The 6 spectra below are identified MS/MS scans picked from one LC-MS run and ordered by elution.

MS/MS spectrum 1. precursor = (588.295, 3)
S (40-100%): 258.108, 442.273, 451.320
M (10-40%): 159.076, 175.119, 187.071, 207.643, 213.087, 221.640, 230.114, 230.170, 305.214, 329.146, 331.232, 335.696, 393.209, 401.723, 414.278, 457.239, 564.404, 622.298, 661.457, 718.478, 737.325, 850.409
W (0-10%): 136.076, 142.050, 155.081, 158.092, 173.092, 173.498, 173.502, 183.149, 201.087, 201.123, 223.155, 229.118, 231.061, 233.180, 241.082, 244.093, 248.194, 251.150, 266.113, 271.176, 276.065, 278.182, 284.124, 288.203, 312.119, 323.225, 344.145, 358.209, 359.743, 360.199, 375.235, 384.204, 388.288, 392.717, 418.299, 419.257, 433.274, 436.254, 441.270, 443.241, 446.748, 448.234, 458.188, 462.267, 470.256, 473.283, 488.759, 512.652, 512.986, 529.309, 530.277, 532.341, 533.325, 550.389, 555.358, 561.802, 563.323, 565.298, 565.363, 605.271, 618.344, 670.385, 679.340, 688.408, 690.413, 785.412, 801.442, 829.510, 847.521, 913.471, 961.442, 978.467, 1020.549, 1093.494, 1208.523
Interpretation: [+304.2071]-HLDDQLDC[+57.0215]SSLR
Reliability: 0.99
Runners-up: none close
Fragment assignments: 175.119: y1, 288.203: y2, 375.235: y3, 462.267: y4, 622.298: y5, 737.325: y6, 850.409: y7, 978.467: y8, 1093.494: y9, 1208.523: y10, 442.273: b1, 221.640: b1++, 555.358: b2, 278.182: b2++, 670.385: b3, 335.696: b3++, 785.412: b4, 393.209: b4++, 913.471: b5, 457.239: b5++, 158.092: y1-NH3, 271.176: y2-NH3, 358.209: y3-NH3, 605.271: y5-NH3, 961.442: y8-NH3, 384.204: b4-H2O++, 448.234: b5-H2O++, 414.278: a1, 344.145: int. LDD, 305.214: whole tag

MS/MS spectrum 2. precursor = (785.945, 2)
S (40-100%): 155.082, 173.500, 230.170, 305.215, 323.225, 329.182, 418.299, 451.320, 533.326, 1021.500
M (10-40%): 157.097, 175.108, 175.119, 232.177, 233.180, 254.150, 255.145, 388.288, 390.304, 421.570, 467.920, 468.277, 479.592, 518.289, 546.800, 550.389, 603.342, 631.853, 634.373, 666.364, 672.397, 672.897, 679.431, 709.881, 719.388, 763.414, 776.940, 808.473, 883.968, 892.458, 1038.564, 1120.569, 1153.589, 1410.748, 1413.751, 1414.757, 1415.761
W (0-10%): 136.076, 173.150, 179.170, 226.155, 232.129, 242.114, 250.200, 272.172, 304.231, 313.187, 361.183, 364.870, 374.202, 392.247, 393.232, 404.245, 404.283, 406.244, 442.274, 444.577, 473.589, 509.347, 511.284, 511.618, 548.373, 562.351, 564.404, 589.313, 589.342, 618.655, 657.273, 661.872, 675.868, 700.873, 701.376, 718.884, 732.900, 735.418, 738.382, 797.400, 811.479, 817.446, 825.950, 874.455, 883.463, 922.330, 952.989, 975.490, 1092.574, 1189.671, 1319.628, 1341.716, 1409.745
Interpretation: [+304.2071]-IDTEEEVK[+304.2071]
Reliability: 0.99
Runners-up: none close
Fragment assignments: 451.320: y1, 550.389: y2, 679.431: y3, 808.473: y4, 1038.564: y6, 1153.589: y7, 418.299: b1, 533.326: b2, 634.373: b3, 763.414: b4, 892.458: b5, 1021.500: b6, 1120.569: b7, 874.455: b5-H2O, 390.304: a1, 735.418: a4, 1092.574: a7, 776.940: precursor-H2O++, 305.215: whole tag

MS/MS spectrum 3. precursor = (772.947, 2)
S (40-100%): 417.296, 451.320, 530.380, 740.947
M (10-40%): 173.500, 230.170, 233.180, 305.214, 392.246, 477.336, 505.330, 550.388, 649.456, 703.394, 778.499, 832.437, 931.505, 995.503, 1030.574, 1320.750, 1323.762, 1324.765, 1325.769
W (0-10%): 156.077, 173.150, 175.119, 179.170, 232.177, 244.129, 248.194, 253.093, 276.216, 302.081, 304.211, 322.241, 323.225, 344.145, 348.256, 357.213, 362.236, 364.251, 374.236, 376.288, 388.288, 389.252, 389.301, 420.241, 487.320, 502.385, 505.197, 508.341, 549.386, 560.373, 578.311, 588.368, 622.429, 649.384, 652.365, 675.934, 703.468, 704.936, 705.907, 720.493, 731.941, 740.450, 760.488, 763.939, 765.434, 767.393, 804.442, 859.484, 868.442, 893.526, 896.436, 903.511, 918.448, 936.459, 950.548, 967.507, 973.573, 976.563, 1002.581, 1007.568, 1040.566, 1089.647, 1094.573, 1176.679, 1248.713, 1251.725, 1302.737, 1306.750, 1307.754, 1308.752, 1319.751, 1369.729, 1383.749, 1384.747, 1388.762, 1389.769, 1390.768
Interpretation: [+304.2071]-SLM[+15.9949]DEVVK[+304.2071]
Reliability: 0.99
Runners-up: none close
Fragment assignments: 451.320: y1, 550.388: y2, 649.456: y3, 778.499: y4, 893.526: y5, 1040.566: y6, 392.246: b1, 505.330: b2, 652.365: b3, 767.393: b4, 896.436: b5, 995.503: b6, 1094.573: b7, 760.488: y4-H2O, 976.563: y6-CH4SO, 1089.647: y7-CH4SO, 487.320: b2-H2O, 588.368: b3-CH4SO, 703.394: b4-CH4SO, 832.437: b5-CH4SO, 931.505: b6-CH4SO, 1030.574: b7-CH4SO, 364.251: a1, 477.336: a2, 868.442: a5, 967.507: a6, 740.947: precursor-CH4SO++, 763.939: precursor-H2O++, 344.145: int. DEV, 505.197: int. LM[+15.9949]DE, 305.214: whole tag

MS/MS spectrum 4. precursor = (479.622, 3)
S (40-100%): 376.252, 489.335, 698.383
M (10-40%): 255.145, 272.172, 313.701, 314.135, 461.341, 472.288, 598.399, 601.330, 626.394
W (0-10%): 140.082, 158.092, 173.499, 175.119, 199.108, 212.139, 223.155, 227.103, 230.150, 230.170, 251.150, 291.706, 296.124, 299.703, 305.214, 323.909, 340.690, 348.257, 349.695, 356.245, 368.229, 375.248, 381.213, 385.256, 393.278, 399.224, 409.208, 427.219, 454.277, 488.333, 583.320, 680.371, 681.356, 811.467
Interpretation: [+304.2071]-ALHIPESLPR
Reliability: 0.99
Runners-up: none close
Fragment assignments: 175.119: y1, 272.172: y2, 385.256: y3, 472.288: y4, 601.330: y5, 698.383: y6, 349.695: y6++, 811.467: y7, 376.252: b1, 489.335: b2, 626.394: b3, 313.701: b3++, 158.092: y1-NH3, 255.145: y2-NH3, 368.229: y3-NH3, 454.277: y4-H2O, 583.320: y5-H2O, 680.371: y6-H2O, 681.356: y6-NH3, 340.690: y6-H2O++, 348.257: a1, 461.341: a2, 598.399: a3, 199.108: int. PE-CO, 223.155: int. LH-CO, 227.103: int. PE, 251.150: int. LH, 296.124: int. PES-H2O, 314.135: int. PES, 427.219: int. IPES, 305.214: whole tag

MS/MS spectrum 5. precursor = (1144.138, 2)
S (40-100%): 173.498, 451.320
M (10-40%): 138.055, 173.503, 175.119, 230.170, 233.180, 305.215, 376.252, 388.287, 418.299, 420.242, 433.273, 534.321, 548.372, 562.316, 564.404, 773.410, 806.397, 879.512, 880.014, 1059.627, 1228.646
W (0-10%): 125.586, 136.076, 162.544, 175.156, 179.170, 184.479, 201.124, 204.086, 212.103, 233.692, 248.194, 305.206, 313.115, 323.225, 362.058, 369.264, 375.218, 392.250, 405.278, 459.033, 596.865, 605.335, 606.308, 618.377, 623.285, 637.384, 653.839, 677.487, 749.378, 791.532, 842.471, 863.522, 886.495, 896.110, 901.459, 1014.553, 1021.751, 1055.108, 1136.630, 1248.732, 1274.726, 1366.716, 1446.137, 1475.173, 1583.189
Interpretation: [+304.2071]-QEPNLQVDHMNLLK[+304.2071]
Reliability: 0.99
Runners-up: none close
Fragment assignments: 451.320: y1, 564.404: y2, 677.487: y3, 791.532: y4, 1059.627: y6, 433.273: b1, 562.316: b2, 773.410: b4, 886.495: b5, 1014.553: b6, 1228.646: b8, 405.278: a1, 534.321: a2, 305.215: whole tag

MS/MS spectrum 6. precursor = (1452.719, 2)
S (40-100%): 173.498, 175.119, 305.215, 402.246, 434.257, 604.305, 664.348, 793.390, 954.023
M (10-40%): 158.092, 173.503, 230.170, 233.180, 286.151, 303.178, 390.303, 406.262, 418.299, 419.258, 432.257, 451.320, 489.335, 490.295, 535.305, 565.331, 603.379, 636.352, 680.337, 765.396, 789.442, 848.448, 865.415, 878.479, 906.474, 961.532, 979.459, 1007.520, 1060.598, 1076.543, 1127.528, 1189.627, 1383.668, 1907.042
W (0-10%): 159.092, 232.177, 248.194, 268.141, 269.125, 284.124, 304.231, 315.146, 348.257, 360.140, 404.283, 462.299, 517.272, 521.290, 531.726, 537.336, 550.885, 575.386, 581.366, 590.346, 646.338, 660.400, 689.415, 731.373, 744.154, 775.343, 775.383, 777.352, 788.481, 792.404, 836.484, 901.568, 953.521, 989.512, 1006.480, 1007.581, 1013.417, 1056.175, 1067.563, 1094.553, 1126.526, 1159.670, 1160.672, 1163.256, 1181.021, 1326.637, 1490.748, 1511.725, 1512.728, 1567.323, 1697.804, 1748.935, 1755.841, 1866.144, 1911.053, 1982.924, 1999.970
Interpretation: [+304.2071]-ETEEITSLWQGSLFNANYDVQR
Reliability: 0.99
Runners-up: none close
Fragment assignments: 175.119: y1, 303.178: y2, 402.246: y3, 517.272: y4, 680.337: y5, 865.415: y7, 979.459: y8, 1126.526: y9, 1326.637: y11, 1383.668: y12, 1511.725: y13, 1697.804: y14, 434.257: b1, 535.305: b2, 664.348: b3, 793.390: b4, 906.474: b5, 1007.520: b6, 1094.553: b7, 158.092: y1-NH3, 286.151: y2-NH3, 777.352: y6-NH3, 646.338: b3-H2O, 775.383: b4-H2O, 989.512: b6-H2O, 1076.543: b7-H2O, 1189.627: b8-H2O, 406.262: a1, 636.352: a3, 765.396: a4, 878.479: a5, 315.146: int. WQ, 360.140: int. TEE, 159.092: imm(W), 305.215: whole tag, 1512.728: y13 isotope

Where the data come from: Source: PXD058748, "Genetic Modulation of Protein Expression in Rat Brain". The sample was sourced from Rattus norvegicus. Experimental condition: material: whole brain. The digesting enzyme was trypsin. Precursors were fragmented using HCD; instrument: Orbitrap Fusion.